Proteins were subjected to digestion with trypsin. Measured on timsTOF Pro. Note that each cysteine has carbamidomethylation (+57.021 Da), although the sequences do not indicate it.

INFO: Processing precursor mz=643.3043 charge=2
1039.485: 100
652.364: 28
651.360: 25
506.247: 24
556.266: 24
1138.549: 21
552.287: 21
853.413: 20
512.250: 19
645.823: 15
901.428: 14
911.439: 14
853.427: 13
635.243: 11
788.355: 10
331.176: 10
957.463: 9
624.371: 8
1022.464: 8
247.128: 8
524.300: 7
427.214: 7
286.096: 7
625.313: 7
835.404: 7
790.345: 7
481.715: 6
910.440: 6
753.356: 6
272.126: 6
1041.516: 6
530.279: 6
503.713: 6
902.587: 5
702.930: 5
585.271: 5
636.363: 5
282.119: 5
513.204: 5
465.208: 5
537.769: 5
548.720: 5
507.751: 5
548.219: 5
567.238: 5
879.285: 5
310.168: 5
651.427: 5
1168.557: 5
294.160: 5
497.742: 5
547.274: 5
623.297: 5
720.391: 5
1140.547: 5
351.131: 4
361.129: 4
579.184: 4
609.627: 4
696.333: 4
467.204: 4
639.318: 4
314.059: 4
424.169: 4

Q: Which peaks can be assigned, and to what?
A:
247.128,y2 +VE
548.219,y5 +DGE
635.243,y6 +S
552.287,b5
651.360,b6 +V
853.427,b8 +SD
427.214,b8²⁺
910.440,b9 +G
1039.485,b10 +E
1138.549,b11 +V
720.391,b7-H2O
835.404,b8-H2O
524.300,a5

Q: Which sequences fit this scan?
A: LHGPFVSDGEVE - almost certain

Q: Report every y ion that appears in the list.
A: y2, y5 and y6.

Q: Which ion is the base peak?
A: The peak at m/z 1039.485 is the ion b10, which here means the first 10 residues (LHGPFVSDGE), charge 1+.

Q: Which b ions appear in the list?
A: b5, b6, b8, b9, b10 and b11.